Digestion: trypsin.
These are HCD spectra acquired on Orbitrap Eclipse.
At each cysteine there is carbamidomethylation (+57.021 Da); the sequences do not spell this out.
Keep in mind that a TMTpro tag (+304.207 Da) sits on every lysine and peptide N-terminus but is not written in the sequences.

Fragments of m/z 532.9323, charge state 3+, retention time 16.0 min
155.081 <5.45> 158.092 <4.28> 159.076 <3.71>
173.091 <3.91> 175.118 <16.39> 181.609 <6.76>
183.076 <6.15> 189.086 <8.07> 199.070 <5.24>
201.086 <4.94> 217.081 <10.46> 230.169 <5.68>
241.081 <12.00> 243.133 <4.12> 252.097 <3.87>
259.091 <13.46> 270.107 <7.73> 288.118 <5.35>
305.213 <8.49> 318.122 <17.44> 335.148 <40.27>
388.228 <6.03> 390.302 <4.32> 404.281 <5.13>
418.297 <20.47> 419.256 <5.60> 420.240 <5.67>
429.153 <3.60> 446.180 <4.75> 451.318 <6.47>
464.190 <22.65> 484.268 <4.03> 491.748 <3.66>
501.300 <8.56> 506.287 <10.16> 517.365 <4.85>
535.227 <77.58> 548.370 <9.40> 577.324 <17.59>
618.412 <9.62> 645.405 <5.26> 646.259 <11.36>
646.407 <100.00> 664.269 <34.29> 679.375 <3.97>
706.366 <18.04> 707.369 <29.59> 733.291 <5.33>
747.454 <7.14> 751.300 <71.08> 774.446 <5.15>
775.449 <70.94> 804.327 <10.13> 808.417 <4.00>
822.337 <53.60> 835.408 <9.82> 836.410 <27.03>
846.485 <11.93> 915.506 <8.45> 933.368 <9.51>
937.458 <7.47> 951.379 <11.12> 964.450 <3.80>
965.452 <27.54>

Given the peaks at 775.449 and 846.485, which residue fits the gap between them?
The interval measures 71.036 and matches alanine (A), residue mass 71.037.

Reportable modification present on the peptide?
Nope.

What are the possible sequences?
LDIEASEAECR, probability 0.99

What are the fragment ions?
646.407 b3 | 535.227 y4 | 751.300 y6 | 775.449 b4 | 822.337 y7 | 335.148 y2 | 664.269 y5 | 464.190 y3 | 418.297 b1 | 318.122 y2-NH3 | 175.118 y1 | 846.485 b5 | 646.259 y5-H2O | 951.379 y8 | 217.081 int(SE) | 804.327 y7-H2O | 618.412 a3 | 933.368 y8-H2O | 305.213 whole tag | 915.506 b6-H2O | 189.086 int(SE-CO) | 270.107 int(EAS-H2O) | 747.454 a4 | 183.076 int(EA-H2O) | 288.118 int(EAS) | 733.291 y6-H2O | 199.070 int(SE-H2O) | 201.086 int(EA) | 446.180 y3-H2O | 390.302 a1 | 158.092 y1-NH3 | 243.133 int(IE) | 173.091 int(EA-CO) | 159.076 int(AS)

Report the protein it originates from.
Microtubule-actin cross-linking factor 1, isoforms 1/2/3/4/5 (MACF1, Q9UPN3), residues 5179 to 5189.